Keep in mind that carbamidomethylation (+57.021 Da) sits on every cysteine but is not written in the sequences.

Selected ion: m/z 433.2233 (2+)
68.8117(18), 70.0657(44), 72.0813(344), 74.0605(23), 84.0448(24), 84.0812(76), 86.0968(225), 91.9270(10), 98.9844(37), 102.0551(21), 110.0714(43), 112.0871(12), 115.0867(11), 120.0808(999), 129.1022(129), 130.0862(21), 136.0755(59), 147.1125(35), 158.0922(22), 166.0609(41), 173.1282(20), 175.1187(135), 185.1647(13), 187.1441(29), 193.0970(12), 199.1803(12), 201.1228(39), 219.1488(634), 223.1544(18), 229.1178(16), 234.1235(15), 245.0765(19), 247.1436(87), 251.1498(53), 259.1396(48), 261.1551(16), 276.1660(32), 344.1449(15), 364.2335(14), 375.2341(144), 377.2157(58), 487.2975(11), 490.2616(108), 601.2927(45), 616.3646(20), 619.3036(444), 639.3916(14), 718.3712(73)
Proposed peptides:
  FVEDVTR: 99%
Elemental formula: C38H60N10O13 | Precursor error: -2.4 ppm | Share of listed intensity explained: 76% | Bonds covered: 6 of 6 | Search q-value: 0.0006 | From protein: Pyrophosphate--fructose 6-phosphate 1-phosphotransferase (pfp, A3DCA6) | Position in protein: 225-231 | Measured neutral mass: 864.432 Da | Residues whose order the peaks leave open: none
Fragment ions:
68.8117(18) ?, 70.0657(44) ?, 72.0813(344) immonium V, 74.0605(23) immonium T, 84.0448(24) immonium E-H2O, 84.0812(76) ?, 86.0968(225) ?, 91.9270(10) ?, 98.9844(37) ?, 102.0551(21) immonium E, 110.0714(43) ?, 112.0871(12) immonium R-NH3, 115.0867(11) ?, 120.0808(999) immonium F, 129.1022(129) ?, 130.0862(21) ?, 136.0755(59) ?, 147.1125(35) ?, 158.0922(22) y1-NH3, 166.0609(41) ?, 173.1282(20) internal VT-CO, 175.1187(135) y1, 185.1647(13) ?, 187.1441(29) ?, 193.0970(12) ?, 199.1803(12) ?, 201.1228(39) internal VT, 219.1488(634) a2, 223.1544(18) ?, 229.1178(16) internal VE, 234.1235(15) ?, 245.0765(19) internal ED, 247.1436(87) b2, 251.1498(53) ?, 259.1396(48) y2-NH3, 261.1551(16) ?, 276.1660(32) y2, 344.1449(15) internal VED, 364.2335(14) ?, 375.2341(144) y3, 377.2157(58) ?, 487.2975(11) ?, 490.2616(108) y4, 601.2927(45) y5-H2O, 616.3646(20) ?, 619.3036(444) y5, 639.3916(14) ?, 718.3712(73) y6

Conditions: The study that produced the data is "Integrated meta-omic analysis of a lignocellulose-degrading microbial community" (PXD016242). Sample details: organism: SEM1b microbial consortium (Ruminiclostridium thermocellum, Coprothermobacter proteolyticus, Methanothermobacter thermautotrophicus and others); material: cells from culture; medium: spruce cellulose medium; time: 13 h. Enzyme: trypsin. Instrument = Q Exactive; fragmentation = HCD.